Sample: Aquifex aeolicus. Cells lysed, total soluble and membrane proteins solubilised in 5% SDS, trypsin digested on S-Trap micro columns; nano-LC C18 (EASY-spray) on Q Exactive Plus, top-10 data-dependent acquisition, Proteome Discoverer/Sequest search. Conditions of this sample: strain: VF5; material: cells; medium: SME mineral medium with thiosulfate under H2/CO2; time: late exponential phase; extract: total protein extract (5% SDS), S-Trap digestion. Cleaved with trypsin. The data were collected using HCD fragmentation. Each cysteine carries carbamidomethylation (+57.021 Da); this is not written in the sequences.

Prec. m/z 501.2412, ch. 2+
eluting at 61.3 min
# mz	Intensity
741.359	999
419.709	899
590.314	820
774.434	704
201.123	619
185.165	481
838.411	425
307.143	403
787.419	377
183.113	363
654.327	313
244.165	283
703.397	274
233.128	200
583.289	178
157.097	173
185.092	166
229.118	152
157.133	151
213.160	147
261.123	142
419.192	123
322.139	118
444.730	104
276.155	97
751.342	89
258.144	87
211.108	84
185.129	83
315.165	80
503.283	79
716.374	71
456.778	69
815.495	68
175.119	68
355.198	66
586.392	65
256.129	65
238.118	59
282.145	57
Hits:
* YPSAYLCK (prob. 0.99)
Calculated monoisotopic mass: 1000.4688 Da
Mass error: -1.0 ppm
Cleavages seen: 5 of 7
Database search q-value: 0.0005
Protein's organism: Aquifex aeolicus
Measured neutral mass: 1000.468 Da
Ions assigned:
307.14: y2+
583.29: y4+
654.33: y5+
741.36: y6+
838.41: y7+
419.71: y7++
261.12: b2+
419.19: b4+
233.13: a2+
238.12: PSA-H2O internal
256.13: PSA internal
322.14: SAY internal